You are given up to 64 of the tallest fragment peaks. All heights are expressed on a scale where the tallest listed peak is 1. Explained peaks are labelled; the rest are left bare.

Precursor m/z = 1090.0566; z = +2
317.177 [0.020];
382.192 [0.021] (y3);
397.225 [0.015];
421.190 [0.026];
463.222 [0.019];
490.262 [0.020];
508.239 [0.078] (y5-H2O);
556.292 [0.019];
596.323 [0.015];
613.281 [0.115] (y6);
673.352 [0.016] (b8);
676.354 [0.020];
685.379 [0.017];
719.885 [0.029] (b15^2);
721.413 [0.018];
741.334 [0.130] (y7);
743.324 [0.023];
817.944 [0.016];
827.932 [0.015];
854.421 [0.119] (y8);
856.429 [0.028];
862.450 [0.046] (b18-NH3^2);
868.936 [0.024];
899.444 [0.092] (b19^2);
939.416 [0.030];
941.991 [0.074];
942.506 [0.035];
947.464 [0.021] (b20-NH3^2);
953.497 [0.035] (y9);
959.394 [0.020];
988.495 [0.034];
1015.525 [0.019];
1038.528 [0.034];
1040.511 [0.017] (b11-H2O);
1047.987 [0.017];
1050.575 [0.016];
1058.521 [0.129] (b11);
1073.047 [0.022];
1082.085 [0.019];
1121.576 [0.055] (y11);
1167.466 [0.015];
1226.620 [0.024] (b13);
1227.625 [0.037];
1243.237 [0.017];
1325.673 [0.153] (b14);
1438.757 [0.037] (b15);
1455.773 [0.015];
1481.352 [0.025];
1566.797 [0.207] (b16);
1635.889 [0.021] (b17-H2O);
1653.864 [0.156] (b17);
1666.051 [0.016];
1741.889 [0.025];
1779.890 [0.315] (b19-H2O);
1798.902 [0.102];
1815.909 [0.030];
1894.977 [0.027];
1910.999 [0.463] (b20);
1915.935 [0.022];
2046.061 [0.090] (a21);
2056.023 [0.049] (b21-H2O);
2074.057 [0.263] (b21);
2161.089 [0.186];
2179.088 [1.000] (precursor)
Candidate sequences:
  SGALTSGVHTFPAVLQSSGLYS [probable]
Monoisotopic mass: 2178.0957 Da; Precursor mass error: +1.4 ppm; Bond coverage: 10 of 21; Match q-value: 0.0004

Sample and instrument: Biological source: Homo sapiens. Sample details: material: pleural effusion cells; clinical group: epithelioid malignant pleural mesothelioma; extract: HLA class I peptides (W6/32 immunoprecipitation). Digestion: none; peptides measured without protease treatment. Run on Bruker Daltonics timsTOF series.